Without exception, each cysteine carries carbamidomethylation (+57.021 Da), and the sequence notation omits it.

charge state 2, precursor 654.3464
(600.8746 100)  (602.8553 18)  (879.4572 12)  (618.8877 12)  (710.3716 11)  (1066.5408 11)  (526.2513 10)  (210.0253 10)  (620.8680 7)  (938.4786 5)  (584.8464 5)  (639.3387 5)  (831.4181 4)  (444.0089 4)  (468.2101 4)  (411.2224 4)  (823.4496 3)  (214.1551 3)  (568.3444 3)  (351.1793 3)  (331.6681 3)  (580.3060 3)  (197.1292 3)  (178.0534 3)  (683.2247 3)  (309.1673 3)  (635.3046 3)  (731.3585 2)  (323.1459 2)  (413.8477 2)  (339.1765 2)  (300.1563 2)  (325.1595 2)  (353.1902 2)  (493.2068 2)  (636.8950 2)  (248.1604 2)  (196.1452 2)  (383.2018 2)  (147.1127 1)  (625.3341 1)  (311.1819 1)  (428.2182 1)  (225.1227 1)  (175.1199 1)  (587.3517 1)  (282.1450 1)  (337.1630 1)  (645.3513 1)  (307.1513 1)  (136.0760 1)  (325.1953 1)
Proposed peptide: QLGADLAIDYTK, probability 0.99
Modified residues: none; Elemental formula: C58H94N14O20; Calculated mass: 1306.6769 Da; Explained intensity: 27%; Backbone bonds with an ion: 9 of 11; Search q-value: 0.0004; Protein match: Enoyl reductase (ER) domain-containing protein (CHLRE_06g297400v5, A0A2K3DQP6); Position in protein: 189-200; Observed mass: 1306.678 Da; Stretches of unproven order: Q1-L2, G3-A4
Fragment ions: y1 (147.1127), y2 (248.1604), y3 (411.2224), y4 (526.2513), y5 (639.3387), y6 (710.3716), y7 (823.4496), y8 (938.4786), y10 (1066.5408), b2-NH3 (225.1227), b3-NH3 (282.1450), b5-NH3 (468.2101), b6-H2O (580.3060), b9-H2O (879.4572), a2 (214.1551), int. ADL (300.1563), imm(Y) (136.0760)

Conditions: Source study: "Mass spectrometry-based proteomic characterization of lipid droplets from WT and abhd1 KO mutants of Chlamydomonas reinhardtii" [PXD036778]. The analysed material came from Chlamydomonas reinhardtii. Sample conditions: material: isolated lipid droplets; treatment: nitrogen starvation; genotype: wild type. Peptides were generated by digestion with trypsin. The peptides were measured on Q Exactive HF.